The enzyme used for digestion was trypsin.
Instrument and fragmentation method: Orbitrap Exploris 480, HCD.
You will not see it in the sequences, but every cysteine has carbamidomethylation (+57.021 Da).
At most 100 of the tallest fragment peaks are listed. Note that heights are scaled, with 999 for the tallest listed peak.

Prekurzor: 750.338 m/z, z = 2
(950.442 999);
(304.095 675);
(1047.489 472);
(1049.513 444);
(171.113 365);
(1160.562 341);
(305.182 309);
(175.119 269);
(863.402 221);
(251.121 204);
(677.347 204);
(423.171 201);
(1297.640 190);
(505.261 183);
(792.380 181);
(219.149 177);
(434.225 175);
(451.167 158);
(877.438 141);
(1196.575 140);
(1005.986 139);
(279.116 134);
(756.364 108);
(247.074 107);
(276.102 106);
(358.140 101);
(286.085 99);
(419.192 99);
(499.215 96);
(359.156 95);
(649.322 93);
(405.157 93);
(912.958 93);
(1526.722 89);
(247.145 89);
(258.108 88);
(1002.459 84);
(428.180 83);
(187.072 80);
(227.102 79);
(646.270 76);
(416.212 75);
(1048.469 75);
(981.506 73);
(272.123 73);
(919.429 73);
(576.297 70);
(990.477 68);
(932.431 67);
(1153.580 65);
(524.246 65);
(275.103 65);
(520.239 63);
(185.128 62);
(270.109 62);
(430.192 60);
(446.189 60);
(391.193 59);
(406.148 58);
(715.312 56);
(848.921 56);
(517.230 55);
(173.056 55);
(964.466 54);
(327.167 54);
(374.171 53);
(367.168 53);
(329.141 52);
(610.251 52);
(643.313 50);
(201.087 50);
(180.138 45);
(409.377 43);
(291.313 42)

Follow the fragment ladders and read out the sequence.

The precursor ion at m/z 750.338 carries charge 2+, so its neutral mass is 1498.661 Da.

y series | from C-terminus | start H2O + H+ (19.018):
y(n) 305.182: +286.164 = unidentified residues
y(n) 434.225: +129.043 = E
y(n) 505.261: +71.036 = A
y(n) 576.297: +71.036 = A
y(n) 677.347: +101.050 = T
y(n) 792.380: +115.033 = D
y(n) 863.402: +71.022 = A
y(n) 950.442: +87.040 = S
y(n) 1049.513: +99.071 = V
y(n) 1196.575: +147.062 = F
Step from the last y ion to MH+: 303.09 = unidentified residues

b series, reading in from the N-terminus, initial value a proton (1.007):
b2 173.056: +172.049 = possibly D + G (order not shown)
b3 304.095: +131.039 = M
b4 451.167: +147.072 = F

Reading, N- to C-terminus: [172.049]MFVSADTAAE[286.164] (unresolved stretches are given as masses).

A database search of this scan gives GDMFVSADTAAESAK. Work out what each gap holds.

GD weighs 172.048, for the gap of 172.049.
SAK weighs 286.164, for the gap of 286.164.
The peptide's calculated mass is 1498.661 Da.

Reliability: almost certain, 99%
Ions assigned: 950.442 -> y10 | 304.095 -> b3 | 1049.513 -> y11 | 305.182 -> y3 | 863.402 -> y9 | 251.121 -> int. MF-CO | 677.347 -> y7 | 423.171 -> a4 | 505.261 -> y5 | 792.380 -> y8 | 219.149 -> int. FV-CO | 434.225 -> y4 | 451.167 -> b4 | 1196.575 -> y12 | 279.116 -> int. MF | 247.074 -> int. DM | 276.102 -> a3 | 286.085 -> b3-H2O | 359.156 -> int. ADTA | 247.145 -> int. FV | 187.072 -> int. AD | 416.212 -> y4-H2O | 272.123 -> int. AAE | 576.297 -> y6 | 932.431 -> y10-H2O | 173.056 -> b2 | 201.087 -> int. AE